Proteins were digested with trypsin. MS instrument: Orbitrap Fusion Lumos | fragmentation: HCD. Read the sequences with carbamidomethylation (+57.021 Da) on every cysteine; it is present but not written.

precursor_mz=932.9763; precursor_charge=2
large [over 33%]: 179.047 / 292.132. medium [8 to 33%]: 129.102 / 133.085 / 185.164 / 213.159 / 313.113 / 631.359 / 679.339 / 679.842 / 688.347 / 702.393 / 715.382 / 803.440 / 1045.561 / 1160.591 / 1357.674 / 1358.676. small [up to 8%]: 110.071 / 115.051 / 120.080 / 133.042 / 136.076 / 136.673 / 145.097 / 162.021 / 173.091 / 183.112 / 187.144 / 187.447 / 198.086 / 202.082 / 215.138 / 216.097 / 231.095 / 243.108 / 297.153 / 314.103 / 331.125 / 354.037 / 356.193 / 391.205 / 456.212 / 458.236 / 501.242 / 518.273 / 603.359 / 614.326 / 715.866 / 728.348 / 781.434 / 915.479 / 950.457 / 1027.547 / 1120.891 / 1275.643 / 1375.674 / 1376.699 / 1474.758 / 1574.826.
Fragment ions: 179.047 y1, 292.132 y2, 391.205 y3, 518.273 b4, 631.359 b5, 702.393 b6, 803.440 b7, 1045.561 b9, 1160.591 b10, 1375.674 b12, 688.347 b12++, 1474.758 b13, 915.479 y8-H2O, 501.242 b4-NH3, 614.326 b5-NH3, 458.236 b8-NH3++, 1027.547 b9-H2O, 1357.674 b12-H2O, 1358.676 b12-NH3, 679.339 b12-H2O++, 679.842 b12-NH3++, 603.359 a5, 145.097 internal-AT-CO, 173.091 internal-AT, 185.164 internal-VL-CO, 198.086 internal-NT-H2O, 213.159 internal-VL, 216.097 internal-NT, 231.095 internal-TE, 243.108 internal-NQ, 313.113 internal-DNT-H2O, 331.125 internal-DNT, 356.193 internal-NQL, 120.080 immonium F, 133.042 immonium C(cam)
First choice: KFNQLATEIDNTVVLC (prob. 0.99)
Mods: only the fixed ones; Formula: C81H133N21O27S; Mass error: -1.1 ppm; Intensity explained: 77%; Neutral mass: 1863.938 Da; Order taken from the database: K1-Q4, E8-I9, N11-T12